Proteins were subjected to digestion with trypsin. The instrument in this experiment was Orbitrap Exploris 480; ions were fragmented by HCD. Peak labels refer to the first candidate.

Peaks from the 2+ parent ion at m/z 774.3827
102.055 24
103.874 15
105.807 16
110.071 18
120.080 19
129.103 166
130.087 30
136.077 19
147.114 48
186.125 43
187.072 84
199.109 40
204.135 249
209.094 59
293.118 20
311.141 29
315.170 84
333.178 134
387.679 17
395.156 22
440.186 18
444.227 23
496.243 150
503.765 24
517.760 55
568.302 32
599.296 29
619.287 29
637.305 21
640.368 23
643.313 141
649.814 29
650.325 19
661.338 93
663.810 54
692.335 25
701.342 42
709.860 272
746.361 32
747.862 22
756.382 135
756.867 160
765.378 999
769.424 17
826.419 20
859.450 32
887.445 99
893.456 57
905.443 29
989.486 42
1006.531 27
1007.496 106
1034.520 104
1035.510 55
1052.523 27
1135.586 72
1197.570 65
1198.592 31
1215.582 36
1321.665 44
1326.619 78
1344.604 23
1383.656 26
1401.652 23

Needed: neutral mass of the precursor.
1546.751 Da, which is the difference m/z − 1.00728 multiplied by 2.

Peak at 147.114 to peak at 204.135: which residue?
For a gap of 57.021, the match is glycine (G), with residue mass 57.021.

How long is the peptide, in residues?
The peptide has 13 residues.

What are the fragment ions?
147.114 (y(1) +K); 204.135 (y(2) +G); 333.178 (y(3) +E); 496.243 (y(4) +Y); 643.313 (y(5) +F); 893.456 (y(7) +HL); 1007.496 (y(8) +N); 1135.586 (y(9) +K); 568.302 (y(9)(2+)); 1321.665 (y(11) +GE); 661.338 (y(11)(2+)); 709.860 (y(12)(2+) +P); 905.443 (b(8)); 1052.523 (b(9) +F); 1215.582 (b(10) +Y); 1401.652 (b(12) +EG); 129.103 (y(1)-18); 130.087 (y(1)-17); 186.125 (y(2)-18); 315.170 (y(3)-18); 989.486 (y(8)-18); 701.342 (y(12)-17(2+)); 209.094 (b(2)-18); 395.156 (b(4)-18); 637.305 (b(6)-18); 387.679 (b(7)-18(2+)); 887.445 (b(8)-18); 444.227 (b(8)-18(2+)); 1034.520 (b(9)-18); 1035.510 (b(9)-17); 517.760 (b(9)-18(2+)); 1197.570 (b(10)-18); 599.296 (b(10)-18(2+)); 1326.619 (b(11)-18); 663.810 (b(11)-18(2+)); 1383.656 (b(12)-18); 692.335 (b(12)-18(2+)); 102.055 (a(1)); 199.109 (a(2)); 765.378 (precursor-18(2+)); 187.072 (internal GE); 311.141 (internal FY); 440.186 (internal FYE); 110.071 (H immonium); 120.080 (F immonium); 136.077 (Y immonium)

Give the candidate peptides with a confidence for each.
EPGEKNHLFYEGK 99%

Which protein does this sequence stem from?
L-glutamate gamma-semialdehyde dehydrogenase (C3Y92_01280, A0A4V0YQD7, Solidesulfovibrio carbinolicus), residues 634 to 646.

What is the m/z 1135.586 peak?
Peak m/z 1135.586 -> y(9): the last 9 residues (KNHLFYEGK), charge 1+.